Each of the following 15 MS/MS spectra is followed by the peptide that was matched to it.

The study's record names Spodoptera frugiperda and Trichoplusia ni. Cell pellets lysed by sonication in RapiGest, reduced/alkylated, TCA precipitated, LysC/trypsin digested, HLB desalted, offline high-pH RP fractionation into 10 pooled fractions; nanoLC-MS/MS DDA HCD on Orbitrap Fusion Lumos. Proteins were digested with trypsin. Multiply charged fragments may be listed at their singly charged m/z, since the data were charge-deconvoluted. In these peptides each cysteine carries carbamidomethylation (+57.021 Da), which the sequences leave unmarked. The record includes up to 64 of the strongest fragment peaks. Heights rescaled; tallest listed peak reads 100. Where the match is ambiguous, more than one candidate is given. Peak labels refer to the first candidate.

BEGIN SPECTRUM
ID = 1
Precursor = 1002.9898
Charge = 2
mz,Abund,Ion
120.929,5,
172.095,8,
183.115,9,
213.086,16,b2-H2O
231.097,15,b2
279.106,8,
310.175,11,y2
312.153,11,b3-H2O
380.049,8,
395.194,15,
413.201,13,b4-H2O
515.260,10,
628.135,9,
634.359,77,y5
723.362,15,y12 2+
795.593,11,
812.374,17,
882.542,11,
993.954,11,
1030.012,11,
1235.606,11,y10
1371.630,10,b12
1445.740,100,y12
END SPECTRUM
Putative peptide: ETVTEPLENDKDPNIYK [90%]

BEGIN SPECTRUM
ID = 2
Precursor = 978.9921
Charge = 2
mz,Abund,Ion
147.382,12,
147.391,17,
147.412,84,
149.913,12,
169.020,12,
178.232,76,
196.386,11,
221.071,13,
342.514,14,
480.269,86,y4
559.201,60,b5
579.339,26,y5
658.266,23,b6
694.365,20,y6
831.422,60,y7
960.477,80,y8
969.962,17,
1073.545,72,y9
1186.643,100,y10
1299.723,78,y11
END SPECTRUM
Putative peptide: DAENEVILLEHDVPHAR [99%]

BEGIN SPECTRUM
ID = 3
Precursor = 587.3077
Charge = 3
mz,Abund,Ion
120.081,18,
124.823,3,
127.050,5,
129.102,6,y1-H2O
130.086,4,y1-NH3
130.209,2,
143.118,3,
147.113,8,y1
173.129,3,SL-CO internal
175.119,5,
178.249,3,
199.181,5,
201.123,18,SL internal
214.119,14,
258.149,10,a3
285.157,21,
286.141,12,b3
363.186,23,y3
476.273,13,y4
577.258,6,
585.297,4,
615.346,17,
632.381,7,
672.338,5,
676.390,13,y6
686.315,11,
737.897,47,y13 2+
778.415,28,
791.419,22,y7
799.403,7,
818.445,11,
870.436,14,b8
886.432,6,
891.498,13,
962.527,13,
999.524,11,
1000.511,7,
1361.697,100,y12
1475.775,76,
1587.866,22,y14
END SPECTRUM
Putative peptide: GDIIARDEVDSLLSEK [99%]

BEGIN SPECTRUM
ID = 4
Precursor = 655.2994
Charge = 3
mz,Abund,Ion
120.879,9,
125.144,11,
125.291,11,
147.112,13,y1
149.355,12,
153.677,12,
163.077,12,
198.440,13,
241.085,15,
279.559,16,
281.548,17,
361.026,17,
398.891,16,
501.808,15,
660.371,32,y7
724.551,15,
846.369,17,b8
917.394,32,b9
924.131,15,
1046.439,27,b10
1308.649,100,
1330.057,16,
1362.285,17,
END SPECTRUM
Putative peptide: KSNNSEEGAEEEGGSLAQK [90%]

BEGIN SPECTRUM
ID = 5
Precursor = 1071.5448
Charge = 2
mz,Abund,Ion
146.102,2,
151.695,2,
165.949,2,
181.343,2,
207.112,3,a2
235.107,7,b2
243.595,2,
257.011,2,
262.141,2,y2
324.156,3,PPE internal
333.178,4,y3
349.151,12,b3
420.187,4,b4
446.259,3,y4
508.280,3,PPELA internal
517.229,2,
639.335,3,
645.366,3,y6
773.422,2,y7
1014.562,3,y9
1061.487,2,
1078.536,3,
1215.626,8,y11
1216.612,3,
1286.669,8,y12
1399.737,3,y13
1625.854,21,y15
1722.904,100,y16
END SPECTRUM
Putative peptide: SFNAPPELASNLQQQALADK [99%]

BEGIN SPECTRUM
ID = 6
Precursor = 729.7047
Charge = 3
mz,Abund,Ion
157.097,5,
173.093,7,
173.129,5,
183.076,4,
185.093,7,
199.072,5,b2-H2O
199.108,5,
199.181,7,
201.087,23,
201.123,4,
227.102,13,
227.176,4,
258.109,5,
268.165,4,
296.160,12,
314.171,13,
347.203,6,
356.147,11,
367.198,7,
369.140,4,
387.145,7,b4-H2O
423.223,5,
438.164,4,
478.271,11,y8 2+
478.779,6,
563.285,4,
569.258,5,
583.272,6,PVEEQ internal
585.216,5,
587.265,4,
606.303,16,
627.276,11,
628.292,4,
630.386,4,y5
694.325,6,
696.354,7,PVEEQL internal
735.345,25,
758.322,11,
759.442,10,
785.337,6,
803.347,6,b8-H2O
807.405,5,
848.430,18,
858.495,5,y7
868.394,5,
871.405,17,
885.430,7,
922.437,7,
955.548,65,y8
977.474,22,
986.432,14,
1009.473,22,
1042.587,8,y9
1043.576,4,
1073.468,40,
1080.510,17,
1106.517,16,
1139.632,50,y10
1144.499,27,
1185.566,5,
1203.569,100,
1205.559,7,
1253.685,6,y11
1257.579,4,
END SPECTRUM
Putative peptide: ESTSSEISLNPSPVEEQLLK [90%]

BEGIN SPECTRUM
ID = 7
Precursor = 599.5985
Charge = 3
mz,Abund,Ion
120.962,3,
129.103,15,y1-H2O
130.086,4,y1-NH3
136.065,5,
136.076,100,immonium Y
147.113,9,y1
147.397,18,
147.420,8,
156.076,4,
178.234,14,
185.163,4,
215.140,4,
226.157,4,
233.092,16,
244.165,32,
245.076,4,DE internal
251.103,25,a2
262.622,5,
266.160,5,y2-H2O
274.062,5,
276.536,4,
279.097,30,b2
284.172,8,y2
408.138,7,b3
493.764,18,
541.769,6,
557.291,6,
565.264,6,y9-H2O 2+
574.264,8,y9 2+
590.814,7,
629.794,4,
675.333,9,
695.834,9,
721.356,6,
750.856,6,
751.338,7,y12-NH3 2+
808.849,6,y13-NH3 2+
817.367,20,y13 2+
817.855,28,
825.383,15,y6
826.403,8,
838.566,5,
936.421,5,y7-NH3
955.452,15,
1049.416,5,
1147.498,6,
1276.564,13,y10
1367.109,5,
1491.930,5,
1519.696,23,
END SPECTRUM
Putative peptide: YDELEGHQHMSWHK [99%]

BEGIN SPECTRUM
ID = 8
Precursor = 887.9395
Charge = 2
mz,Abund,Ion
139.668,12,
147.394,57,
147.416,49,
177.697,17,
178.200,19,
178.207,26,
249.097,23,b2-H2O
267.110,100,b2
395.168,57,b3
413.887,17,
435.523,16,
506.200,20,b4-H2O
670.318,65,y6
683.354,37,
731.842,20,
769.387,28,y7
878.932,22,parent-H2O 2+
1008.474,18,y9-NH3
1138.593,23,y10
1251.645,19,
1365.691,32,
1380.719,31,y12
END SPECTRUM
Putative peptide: EHQELLQQVGAHEEK [90%]

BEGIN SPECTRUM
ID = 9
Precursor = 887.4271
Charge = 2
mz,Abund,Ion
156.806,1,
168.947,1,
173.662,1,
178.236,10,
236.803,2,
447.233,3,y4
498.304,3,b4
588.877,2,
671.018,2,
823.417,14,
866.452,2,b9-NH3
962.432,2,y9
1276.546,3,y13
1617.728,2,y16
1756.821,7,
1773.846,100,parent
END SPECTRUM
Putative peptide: RLLDAGADANSQDNTGR [90%]

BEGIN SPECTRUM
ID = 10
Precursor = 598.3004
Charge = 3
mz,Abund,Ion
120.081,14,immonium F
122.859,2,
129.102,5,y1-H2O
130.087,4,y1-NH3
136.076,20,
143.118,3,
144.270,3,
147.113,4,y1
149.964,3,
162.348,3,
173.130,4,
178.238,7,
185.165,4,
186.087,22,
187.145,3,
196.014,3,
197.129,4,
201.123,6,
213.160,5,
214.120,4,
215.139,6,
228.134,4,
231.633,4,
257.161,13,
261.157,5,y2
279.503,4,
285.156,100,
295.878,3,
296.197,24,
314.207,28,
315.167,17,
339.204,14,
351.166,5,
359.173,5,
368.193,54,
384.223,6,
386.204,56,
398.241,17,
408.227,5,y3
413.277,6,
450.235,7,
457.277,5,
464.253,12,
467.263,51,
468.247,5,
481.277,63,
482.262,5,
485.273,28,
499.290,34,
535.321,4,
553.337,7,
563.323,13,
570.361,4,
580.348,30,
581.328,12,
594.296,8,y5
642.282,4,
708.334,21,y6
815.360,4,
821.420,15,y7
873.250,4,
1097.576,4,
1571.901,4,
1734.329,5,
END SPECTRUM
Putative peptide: AAPNFEATAVINGEFNK [90%]

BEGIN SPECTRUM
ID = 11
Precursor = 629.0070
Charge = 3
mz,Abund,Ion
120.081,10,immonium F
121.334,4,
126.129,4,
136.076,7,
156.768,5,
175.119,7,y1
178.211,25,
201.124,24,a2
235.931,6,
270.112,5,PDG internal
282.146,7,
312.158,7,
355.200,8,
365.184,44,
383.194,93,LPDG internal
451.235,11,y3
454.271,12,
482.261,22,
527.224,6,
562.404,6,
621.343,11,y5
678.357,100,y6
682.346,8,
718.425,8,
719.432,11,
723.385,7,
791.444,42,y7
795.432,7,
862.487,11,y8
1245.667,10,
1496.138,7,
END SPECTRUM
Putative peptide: DLPTTLPDGLAIGAVFER [90%]

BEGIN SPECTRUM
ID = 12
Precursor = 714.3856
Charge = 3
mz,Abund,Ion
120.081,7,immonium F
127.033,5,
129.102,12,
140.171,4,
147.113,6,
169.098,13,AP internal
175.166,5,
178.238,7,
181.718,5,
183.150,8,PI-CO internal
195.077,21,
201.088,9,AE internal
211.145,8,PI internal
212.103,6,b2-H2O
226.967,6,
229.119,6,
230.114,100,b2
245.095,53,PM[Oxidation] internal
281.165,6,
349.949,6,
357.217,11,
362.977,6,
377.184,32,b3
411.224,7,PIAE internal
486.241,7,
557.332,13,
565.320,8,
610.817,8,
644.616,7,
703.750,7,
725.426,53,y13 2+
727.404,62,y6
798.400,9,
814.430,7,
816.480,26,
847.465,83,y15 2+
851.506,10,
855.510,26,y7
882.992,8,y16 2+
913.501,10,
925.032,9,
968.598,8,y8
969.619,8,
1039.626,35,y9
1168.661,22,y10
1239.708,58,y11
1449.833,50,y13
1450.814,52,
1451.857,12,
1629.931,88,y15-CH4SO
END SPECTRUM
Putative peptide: TQFAPM[Oxidation]PIAEAIKPLENVR [99%]

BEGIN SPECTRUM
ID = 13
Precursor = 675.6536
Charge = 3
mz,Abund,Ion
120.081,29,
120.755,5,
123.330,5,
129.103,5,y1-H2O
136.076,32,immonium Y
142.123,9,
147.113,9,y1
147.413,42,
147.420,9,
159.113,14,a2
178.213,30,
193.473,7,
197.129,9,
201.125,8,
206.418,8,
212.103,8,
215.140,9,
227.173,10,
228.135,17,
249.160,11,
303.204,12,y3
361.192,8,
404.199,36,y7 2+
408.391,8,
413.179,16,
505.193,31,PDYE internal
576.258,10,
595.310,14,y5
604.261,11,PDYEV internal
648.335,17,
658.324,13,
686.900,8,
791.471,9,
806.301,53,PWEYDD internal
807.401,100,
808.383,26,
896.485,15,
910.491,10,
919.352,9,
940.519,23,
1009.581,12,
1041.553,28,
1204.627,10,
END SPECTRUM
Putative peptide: SVPWEYDDIIPDYEVGK [90%]

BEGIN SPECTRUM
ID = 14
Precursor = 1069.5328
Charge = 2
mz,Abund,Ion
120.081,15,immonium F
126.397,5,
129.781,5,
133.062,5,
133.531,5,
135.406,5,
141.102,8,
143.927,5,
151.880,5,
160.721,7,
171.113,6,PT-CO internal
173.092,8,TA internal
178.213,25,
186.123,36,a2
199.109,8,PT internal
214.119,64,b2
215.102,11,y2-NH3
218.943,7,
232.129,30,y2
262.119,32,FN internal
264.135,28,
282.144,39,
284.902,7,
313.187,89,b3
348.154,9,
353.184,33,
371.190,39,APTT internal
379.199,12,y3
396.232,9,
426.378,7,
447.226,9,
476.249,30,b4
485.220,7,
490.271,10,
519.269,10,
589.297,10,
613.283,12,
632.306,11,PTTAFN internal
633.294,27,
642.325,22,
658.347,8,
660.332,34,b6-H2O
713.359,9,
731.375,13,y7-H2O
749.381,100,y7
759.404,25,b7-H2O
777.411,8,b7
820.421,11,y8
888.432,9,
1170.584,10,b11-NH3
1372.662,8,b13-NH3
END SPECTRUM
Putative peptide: NVVYTTVQNPAMAPTTAFNV [90%]

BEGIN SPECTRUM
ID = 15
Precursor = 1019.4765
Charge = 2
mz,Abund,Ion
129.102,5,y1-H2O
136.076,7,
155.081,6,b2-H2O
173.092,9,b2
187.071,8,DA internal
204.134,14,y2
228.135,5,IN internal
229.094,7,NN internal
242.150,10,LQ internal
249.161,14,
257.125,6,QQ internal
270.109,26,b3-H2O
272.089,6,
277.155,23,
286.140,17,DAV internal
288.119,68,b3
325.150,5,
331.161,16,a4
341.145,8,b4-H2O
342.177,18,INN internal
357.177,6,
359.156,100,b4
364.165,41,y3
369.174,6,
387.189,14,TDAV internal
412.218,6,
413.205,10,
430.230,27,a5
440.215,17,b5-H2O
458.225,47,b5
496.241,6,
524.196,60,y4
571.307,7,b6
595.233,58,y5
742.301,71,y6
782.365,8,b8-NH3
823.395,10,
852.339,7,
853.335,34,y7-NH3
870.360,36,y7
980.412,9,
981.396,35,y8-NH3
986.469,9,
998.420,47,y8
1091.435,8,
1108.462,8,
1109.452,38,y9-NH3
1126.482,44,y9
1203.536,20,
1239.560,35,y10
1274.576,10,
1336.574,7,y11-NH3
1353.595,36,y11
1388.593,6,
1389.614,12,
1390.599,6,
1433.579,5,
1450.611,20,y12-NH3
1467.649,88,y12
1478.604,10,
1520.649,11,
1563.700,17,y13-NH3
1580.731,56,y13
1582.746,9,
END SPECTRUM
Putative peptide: ATDAVINNLQQQFACCGK [99%]